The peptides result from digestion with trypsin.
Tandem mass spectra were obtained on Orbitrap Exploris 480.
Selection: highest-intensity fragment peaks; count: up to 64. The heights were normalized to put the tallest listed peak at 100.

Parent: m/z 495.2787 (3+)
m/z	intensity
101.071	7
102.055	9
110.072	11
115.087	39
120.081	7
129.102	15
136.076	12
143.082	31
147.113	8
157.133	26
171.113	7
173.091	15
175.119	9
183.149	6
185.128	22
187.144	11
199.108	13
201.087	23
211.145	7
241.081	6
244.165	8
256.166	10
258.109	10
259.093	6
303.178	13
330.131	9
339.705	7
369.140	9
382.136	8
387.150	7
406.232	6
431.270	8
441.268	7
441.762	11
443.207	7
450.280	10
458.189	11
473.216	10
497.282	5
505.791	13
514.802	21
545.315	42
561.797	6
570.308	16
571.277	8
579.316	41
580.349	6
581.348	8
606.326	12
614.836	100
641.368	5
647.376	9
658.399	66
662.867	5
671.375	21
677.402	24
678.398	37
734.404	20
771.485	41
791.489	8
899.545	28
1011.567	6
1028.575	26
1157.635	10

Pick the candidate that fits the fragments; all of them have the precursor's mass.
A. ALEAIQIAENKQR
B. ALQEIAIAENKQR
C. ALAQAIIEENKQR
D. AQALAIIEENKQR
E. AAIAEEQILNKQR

Chosen: E (AAIAEEQILNKQR). b and y ions that find a matching peak: 5 for A, 5 for B, 7 for C, 4 for D and 16 for E.

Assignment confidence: 99%
Identified fragments:
  175.119 y1
  303.178 y2
  431.270 y3
  545.315 y4
  658.399 y5
  771.485 y6
  899.545 y7
  450.280 y7++
  1028.575 y8
  514.802 y8++
  1157.635 y9
  579.316 y9++
  614.836 y10++
  671.375 y11++
  143.082 b2
  256.166 b3
  641.368 y5-NH3
  441.762 y7-NH3++
  1011.567 y8-NH3
  505.791 y8-H2O++
  570.308 y9-H2O++
  606.326 y10-NH3++
  662.867 y11-NH3++
  115.087 a2
  157.133 int. AI-CO
  173.091 int. AE-CO
  185.128 int. AI
  201.087 int. AE
  241.081 int. EE-H2O
  258.109 int. EQ
  259.093 int. EE
  330.131 int. AEE
  369.140 int. EEQ-H2O
  387.150 int. EEQ
  458.189 int. AEEQ
  101.071 Imm-Q
  102.055 Imm-E